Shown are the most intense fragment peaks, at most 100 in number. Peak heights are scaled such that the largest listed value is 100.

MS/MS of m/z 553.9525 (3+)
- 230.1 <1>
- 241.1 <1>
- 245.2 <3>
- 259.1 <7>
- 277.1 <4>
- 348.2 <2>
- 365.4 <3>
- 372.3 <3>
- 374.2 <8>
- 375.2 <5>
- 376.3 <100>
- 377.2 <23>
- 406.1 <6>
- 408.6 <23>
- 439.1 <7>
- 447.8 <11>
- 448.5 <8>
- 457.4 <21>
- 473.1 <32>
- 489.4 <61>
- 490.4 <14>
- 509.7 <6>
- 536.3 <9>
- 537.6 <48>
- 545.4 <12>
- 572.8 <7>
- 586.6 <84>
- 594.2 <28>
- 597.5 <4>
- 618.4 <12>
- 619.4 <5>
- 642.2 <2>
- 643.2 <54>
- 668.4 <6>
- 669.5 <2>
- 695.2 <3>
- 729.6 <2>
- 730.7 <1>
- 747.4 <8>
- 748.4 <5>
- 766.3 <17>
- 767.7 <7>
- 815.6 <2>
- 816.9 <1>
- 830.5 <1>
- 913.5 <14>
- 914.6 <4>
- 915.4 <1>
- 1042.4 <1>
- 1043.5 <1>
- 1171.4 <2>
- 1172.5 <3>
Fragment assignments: y1 376.3, y2 489.4, y2++ 245.2, y3 618.4, y4 747.4, y4++ 374.2, y5++ 447.8, b4 695.2, b5 766.3, b6 913.5, b6++ 457.4, b8 1171.4, b8++ 586.6, b9++ 643.2, b4-H3PO4 597.5, b5-H3PO4 668.4, b6-H3PO4 815.6, b6-H3PO4++ 408.6, b7-H3PO4++ 473.1, b8-H3PO4++ 537.6, b9-H3PO4++ 594.2, y1 M+1 377.2, y2 M+1 490.4, y3 M+1 619.4, b5-H3PO4 M+1 669.5, b6 M+1 914.6
Ranking:
#1 [TMT6plex]-QGS[Phospho]LAM[Oxidation]EELK[TMT6plex] (0.99)
Molecular formula: C62[13C]8H121N14[15N]2O25PS
Mass error: +0.0 ppm
Matched intensity: 85%
Organism: Homo sapiens
Precursor neutral mass: 1658.836 Da
Stretches of unproven order: Q1-L4

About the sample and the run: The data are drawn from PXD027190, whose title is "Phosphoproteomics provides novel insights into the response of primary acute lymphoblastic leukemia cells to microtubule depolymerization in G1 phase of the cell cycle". Source species: Homo sapiens. The study asks which protein expression and phosphorylation changes follow microtubule depolymerization by vincristine in G1-phase primary acute lymphoblastic leukemia cells. Elutriated G1 cells were treated with vehicle or vincristine for 12 h, with or without palbociclib pretreatment to block death induction, in biological triplicate and measured by TMT-multiplexed phosphoproteomics and total proteomics. Conditions of this sample: strain: ALL-5 primary acute lymphoblastic leukemia cells; material: cells (G1 phase, elutriated); health: acute lymphoblastic leukemia; medium: Iscove's Modified Dulbecco's Medium with supplements; extract: phosphopeptide enriched (TiO2 and Fe-NTA). Protease used: trypsin. Data were collected on Orbitrap Fusion Lumos. Expect fragment mass errors of up to 0.5 m/z.